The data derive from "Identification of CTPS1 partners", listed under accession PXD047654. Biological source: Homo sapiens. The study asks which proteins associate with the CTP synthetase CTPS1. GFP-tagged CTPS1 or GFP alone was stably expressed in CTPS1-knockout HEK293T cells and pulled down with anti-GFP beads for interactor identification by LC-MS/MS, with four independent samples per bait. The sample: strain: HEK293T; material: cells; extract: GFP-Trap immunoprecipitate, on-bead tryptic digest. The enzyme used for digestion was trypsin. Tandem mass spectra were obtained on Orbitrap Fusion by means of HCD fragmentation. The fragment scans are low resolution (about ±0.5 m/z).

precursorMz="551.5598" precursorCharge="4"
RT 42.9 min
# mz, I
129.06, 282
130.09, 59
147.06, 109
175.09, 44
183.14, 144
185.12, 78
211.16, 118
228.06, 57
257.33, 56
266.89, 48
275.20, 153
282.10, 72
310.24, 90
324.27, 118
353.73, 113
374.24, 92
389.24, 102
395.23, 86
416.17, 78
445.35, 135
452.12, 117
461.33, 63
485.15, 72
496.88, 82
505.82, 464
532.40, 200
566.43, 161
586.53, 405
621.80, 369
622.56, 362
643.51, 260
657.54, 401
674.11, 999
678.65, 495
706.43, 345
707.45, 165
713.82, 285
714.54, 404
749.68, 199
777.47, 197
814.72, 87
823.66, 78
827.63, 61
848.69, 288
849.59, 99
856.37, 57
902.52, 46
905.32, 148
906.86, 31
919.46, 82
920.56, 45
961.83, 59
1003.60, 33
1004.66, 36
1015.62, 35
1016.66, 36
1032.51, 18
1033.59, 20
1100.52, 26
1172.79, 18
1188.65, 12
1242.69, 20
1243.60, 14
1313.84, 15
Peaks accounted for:
* 147.06 = y1 +K
* 275.20 = y2 +K
* 374.24 = y3 +V
* 445.35 = y4 +A
* 532.40 = y5 +S
* 266.89 = y5 2+
* 310.24 = y6 2+ +S
* 706.43 = y7 +S
* 353.73 = y7 2+
* 777.47 = y8 +A
* 389.24 = y8 2+
* 919.46 = y10 +AA
* 1188.65 = y13 +PGD
* 848.69 = y17 2+
* 905.32 = y18 2+ +L
* 961.83 = y19 2+ +L
* 674.11 = y20 3+ +P
* 185.12 = b2 +(ac)-AA
* 282.10 = b3 +P
* 395.23 = b4 +L
* 452.12 = b8 2+
* 1015.62 = b9 +L
* 678.65 = b13 2+
* 713.82 = b14 2+ +A
* 749.68 = b15 2+ +A
* 129.06 = y1-H2O
* 1016.66 = y11-H2O
* 827.63 = b17-H2O 2+
* 707.45 = y7 isotope
* 920.56 = y10 isotope
Hits:
1. (ac)-AAPLLHTRLPGDAAASSSAVKK: 0.99
PTMs: acetylation on the N-terminus; Formula: C96H163N29O30; Calculated mass: 2202.2121 Da; Precursor mass error: -0.9 ppm; Matched intensity: 54%; Cleavages seen: 16 of 21; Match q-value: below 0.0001; Protein: RNA polymerase I-specific transcription initiation factor RRN3 (RRN3, Q9NYV6); Precursor neutral mass: 2202.210 Da; Stretches of unproven order: A1-A2, H6-R8, P10-D12